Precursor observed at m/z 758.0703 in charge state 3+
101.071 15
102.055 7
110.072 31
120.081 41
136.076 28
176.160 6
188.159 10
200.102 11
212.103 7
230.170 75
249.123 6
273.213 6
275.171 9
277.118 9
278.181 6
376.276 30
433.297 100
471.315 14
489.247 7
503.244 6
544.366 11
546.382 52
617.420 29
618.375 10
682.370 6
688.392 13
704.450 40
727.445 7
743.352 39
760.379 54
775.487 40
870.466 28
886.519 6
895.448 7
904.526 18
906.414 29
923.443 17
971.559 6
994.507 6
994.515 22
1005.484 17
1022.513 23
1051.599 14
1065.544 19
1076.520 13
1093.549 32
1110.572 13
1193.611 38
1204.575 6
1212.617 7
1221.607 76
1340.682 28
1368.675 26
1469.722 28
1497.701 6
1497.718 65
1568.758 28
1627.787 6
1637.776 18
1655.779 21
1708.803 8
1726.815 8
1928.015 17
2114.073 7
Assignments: y1 = 376.28 | y2 = 433.30 | y3 = 546.38 | y4 = 617.42 | y5 = 704.45 | y6 = 775.49 | y7 = 904.53 | y8 = 1051.60 | y16 = 1928.02 | b3 = 489.25 | b5 = 760.38 | b6 = 923.44 | b7 = 1022.51 | b8 = 1093.55 | b9 = 1221.61 | b10 = 1368.68 | b11 = 1497.72 | b12 = 1568.76 | b13 = 1655.78 | b14 = 1726.82 | y7-H2O = 886.52 | b5-NH3 = 743.35 | b6-NH3 = 906.41 | b7-NH3 = 1005.48 | b7-NH3^2+ = 503.24 | b8-NH3 = 1076.52 | b9-NH3 = 1204.58 | b13-H2O = 1637.78 | b14-H2O = 1708.80 | a6 = 895.45 | a7 = 994.52 | a9 = 1193.61 | a10 = 1340.68 | a11 = 1469.72 | a13 = 1627.79 | internal-AQ = 200.10 | internal-FE-CO = 249.12 | internal-FE = 277.12 | immonium Q = 101.07 | immonium E = 102.06 | immonium F = 120.08 | immonium Y = 136.08 | whole tag = 230.17
Top hit: (+229.16)-DSGRDYVAQFEASALGK(+229.16) (firm, 99%)
Formula: C94[13C]8H160N24[15N]2O32
Mass error: -0.5 ppm
Share of listed intensity explained: 84%
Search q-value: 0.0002
From protein: Apolipoprotein A-I (APOA1, P15497)
Protein positions: 47-63
Organism: Bos taurus
Order not fixed by the main ion series: S2-G3, R4-D5

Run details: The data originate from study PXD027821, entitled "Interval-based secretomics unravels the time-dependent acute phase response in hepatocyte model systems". The sample comes from Homo sapiens. Recorded for this sample: material: secretome (cell culture supernatant). The protein sample was treated with trypsin for digestion. The experiment used Q Exactive as its mass spectrometer.